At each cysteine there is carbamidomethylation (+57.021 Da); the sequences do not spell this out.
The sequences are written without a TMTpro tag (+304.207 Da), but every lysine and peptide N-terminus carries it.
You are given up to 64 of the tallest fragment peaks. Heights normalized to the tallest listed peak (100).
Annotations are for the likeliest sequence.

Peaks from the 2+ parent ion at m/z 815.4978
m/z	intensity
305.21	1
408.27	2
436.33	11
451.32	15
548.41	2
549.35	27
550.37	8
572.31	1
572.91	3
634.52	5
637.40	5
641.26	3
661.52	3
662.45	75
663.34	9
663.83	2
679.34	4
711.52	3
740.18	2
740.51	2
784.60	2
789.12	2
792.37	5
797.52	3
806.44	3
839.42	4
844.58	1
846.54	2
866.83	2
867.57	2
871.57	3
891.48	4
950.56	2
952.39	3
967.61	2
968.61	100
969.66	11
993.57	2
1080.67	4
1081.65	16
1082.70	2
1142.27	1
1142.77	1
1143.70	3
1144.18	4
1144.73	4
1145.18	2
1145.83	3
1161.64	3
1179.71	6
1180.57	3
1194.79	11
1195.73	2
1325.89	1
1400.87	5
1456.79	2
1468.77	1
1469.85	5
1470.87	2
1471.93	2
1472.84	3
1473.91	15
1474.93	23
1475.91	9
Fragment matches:
mz,ion
451.32,y1 +K
550.37,y2 +V
637.40,y3 +S
871.57,y5 +SF
968.61,y6 +P
1081.65,y7 +I
1194.79,y8 +L
436.33,b1 +M
549.35,b2 +L
662.45,b3 +I
846.54,b5 +PS
993.57,b6 +F
1080.67,b7 +S
1179.71,b8 +V
950.56,y6-H2O
1161.64,b8-H2O
408.27,a1
634.52,a3
806.44,parent-H2O(2+)
663.34,b3 isotope
969.66,y6 isotope
1082.70,y7 isotope
1180.57,b8 isotope
1195.73,y8 isotope
Ranking:
* MLIPSFSVK: 99%
Formula: C64[13C]14H130N12[15N]4O18S
Calculated mass: 1628.9821 Da
Intensity explained: 70%
Backbone bonds with an ion: 8 of 8
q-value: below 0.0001
Protein: Putative cytochrome P450 (KY5_6369c, A0A291QIN3)
Location: 99-107
Measured neutral mass: 1628.981 Da
Order not shown by the fragments: none

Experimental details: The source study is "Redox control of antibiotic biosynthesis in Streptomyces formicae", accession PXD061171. The sample was prepared from Streptomyces formicae. The protease used was trypsin. Note that the data were acquired on Orbitrap Eclipse with CID fragmentation. Expect fragment mass errors of up to 0.5 m/z.